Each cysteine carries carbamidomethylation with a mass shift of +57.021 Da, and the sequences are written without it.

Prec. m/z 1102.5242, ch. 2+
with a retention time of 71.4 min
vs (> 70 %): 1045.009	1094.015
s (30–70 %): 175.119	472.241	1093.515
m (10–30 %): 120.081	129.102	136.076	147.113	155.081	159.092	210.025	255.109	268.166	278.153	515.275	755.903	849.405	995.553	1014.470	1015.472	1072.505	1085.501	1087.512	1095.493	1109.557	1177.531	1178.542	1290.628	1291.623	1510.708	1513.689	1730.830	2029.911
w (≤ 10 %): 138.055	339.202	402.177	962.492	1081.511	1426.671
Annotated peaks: [(120.081, "Imm-F"), (175.119, "y(1)"), (255.109, "b(2)-NH3"), (402.177, "b(3)-NH3"), (849.405, "y(9)"), (962.492, "y(10)"), (1015.472, "b(19)^2"), (1045.009, "y(19)^2"), (1093.515, "p-H2O^2"), (1094.015, "p-NH3^2"), (1095.493, "b(9)"), (1109.557, "y(11)"), (1426.671, "b(12)"), (1510.708, "y(15)"), (1513.689, "b(13)"), (2029.911, "b(19)")]
Top hit: DRFFQGSQEFLASASASAER (probable, 90%)
Modified residues: none
Formula: C95H142N28O33
Calculated monoisotopic mass: 2203.0294 Da
Explained intensity: 54%
From protein: Zinc finger CCCH-type antiviral protein 1 (ZC3HAV1, Q7Z2W4)
Location: 251-270
Order not fixed by the main ion series: R2-Q5, G6-E9, A14-E19

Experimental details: The analysed material came from Homo sapiens. Protease: trypsin. Dissociation method: HCD.